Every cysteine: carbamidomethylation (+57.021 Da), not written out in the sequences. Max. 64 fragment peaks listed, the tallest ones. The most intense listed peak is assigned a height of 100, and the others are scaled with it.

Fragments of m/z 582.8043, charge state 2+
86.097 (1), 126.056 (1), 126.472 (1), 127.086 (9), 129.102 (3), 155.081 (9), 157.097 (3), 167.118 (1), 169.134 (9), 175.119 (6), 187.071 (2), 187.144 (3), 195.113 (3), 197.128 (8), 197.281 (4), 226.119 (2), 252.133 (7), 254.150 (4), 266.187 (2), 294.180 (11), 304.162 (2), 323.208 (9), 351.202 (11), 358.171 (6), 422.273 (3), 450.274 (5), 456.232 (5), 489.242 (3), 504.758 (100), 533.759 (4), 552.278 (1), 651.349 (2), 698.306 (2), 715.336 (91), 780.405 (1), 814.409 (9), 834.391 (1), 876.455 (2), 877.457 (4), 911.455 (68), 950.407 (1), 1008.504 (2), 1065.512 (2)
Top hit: VGPPVPENAER [very high]
Elemental formula: C50H81N15O17; Error: +0.5 ppm; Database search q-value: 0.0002; From protein: Uncharacterized protein (SMACR_09199, A0A8S9A4K1); Measured neutral mass: 1163.594 Da; Termini: one end was not made by the enzyme
What each peak is: 127.09 int(GP-CO); 129.10 a(2); 155.08 int(GP); 157.10 b(2); 167.12 int(PP-CO); 169.13 int(PV-CO); 175.12 y(1); 195.11 int(PP); 197.13 int(PV); 252.13 int(GPP); 254.15 b(3); 294.18 int(PPV); 304.16 y(2); 323.21 a(4); 351.20 b(4); 358.17 y(6)^2+; 422.27 a(5); 450.27 b(5); 456.23 y(8)^2+; 489.24 y(4); 504.76 y(9)^2+; 698.31 y(6)-NH3; 715.34 y(6); 814.41 y(7); 911.46 y(8); 1008.50 y(9)

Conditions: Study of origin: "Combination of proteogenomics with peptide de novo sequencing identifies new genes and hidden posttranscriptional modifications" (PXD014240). Taxonomy: Sordaria macrospora. Recorded for this sample: strain: R19027 (wild type); genotype: wild type; genome: PRJNA391581; material: mycelium; time: 7 days; medium: BMM liquid medium; method: trypsin digestion, pH 8. Proteolysis was carried out with trypsin.